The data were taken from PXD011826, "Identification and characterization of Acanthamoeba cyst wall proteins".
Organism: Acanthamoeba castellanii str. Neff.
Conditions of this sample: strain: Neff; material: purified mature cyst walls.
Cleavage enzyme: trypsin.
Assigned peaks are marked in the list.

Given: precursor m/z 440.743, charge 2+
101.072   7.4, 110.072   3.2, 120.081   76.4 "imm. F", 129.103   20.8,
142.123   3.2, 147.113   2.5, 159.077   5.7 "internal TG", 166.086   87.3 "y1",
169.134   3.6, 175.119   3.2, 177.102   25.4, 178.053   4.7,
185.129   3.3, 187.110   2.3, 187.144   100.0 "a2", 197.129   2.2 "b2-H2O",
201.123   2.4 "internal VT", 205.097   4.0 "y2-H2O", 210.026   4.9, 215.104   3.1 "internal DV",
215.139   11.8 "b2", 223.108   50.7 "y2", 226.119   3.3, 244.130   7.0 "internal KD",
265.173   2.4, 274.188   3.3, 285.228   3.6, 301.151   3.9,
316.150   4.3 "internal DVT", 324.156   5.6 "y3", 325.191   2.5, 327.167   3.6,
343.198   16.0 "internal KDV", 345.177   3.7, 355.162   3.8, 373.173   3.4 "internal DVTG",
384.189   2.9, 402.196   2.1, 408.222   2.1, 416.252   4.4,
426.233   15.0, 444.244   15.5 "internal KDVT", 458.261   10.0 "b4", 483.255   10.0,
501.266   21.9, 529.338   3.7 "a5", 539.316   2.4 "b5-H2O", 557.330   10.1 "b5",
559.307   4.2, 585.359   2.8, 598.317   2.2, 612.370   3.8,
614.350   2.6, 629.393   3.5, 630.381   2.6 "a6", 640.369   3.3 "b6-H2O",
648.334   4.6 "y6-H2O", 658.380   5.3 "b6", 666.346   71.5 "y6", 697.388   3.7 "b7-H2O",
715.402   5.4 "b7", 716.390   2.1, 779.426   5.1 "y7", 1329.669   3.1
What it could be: {"TIKDVTGF": "99%"}
Mods: none; Chemical formula: C40H65N9O13; Theoretical neutral mass: 879.4702 Da; Explained intensity: 73%; Cleavages seen: 6 of 7; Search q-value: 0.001; Organism: Acanthamoeba castellanii; Measured neutral mass: 879.471 Da; Stretches of unproven order: K3-D4